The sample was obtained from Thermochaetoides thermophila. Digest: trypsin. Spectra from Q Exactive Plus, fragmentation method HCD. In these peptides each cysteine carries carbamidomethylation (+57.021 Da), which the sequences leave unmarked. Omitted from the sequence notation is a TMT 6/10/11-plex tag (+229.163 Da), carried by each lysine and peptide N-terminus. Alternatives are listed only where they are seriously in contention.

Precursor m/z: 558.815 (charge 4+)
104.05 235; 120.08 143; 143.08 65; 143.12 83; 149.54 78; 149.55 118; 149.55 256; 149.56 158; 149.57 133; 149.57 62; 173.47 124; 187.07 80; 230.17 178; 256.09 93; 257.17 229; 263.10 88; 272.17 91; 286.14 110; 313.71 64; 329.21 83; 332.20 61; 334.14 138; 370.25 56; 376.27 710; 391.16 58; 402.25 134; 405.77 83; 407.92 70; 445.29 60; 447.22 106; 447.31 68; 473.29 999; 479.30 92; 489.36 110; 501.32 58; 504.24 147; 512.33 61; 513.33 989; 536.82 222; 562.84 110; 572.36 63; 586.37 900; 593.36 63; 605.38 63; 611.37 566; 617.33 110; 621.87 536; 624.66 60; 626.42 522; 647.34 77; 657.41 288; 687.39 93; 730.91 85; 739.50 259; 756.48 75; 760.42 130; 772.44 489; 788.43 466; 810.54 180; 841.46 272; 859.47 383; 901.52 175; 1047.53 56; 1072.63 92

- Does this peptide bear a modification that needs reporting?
  Nope.

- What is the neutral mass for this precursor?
  2231.231 Da = 4 × (m/z − 1.00728).

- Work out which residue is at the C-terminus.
  K, lysine.

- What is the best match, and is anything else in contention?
  ATAIADSMGIDFALIHK (confidence 99%)

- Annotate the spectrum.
  473.29	b3
513.33	y2
586.37	b4
376.27	y1
621.87	y9++
626.42	y3
772.44	b6
859.47	b7
657.41	b5
841.46	b7-H2O
739.50	y4
104.05	imm M
257.17	y2++
536.82	y7++
810.54	y5
230.17	cleaved tag
120.08	imm F
334.14	int DFA
402.25	b2
286.14	int GID
447.22	int IDFA
687.39	y10++
479.30	y6++
1072.63	y7
263.10	int DF
730.91	y11++
405.77	y5++
187.07	int AD
313.71	y3++
593.36	y8++
332.20	int FAL
445.29	a3
1047.53	b9
370.25	y4++

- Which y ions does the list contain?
  y1, y2, y3, y4, y5, y6, y7, y8, y9, y10 and y11.